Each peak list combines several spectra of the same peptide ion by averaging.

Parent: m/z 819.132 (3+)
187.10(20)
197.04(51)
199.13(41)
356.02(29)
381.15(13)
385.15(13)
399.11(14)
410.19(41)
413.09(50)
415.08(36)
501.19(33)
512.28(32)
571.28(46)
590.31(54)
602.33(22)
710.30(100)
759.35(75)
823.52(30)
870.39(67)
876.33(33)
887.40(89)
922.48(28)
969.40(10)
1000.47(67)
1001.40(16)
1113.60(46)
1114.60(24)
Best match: NPVVASAALVSGIYLLQTSPEVVK [strong]
Modifications: none | Formula: C112H187N27O34 | Theoretical neutral mass: 2454.3734 Da | Bonds covered: 10 of 23 | Residues whose order the peaks leave open: N1-V4, A5-A8, S11-I13, T18-S19, P20-K24
Fragment matches: [(571.28, "y5"), (759.35, "y7 +TS"), (887.40, "y8 +Q"), (1000.47, "y9 +L"), (1113.60, "y10 +L"), (410.19, "b4"), (710.30, "b8"), (823.52, "b9 +L"), (922.48, "b10 +V"), (590.31, "b13(2+) +SGI"), (870.39, "y8-NH3"), (1001.40, "y9+i"), (1114.60, "y10+i")]

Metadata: organism=Zea mays. Ions fragmented via HCD. MS2 resolution: low (0.5 m/z tolerance).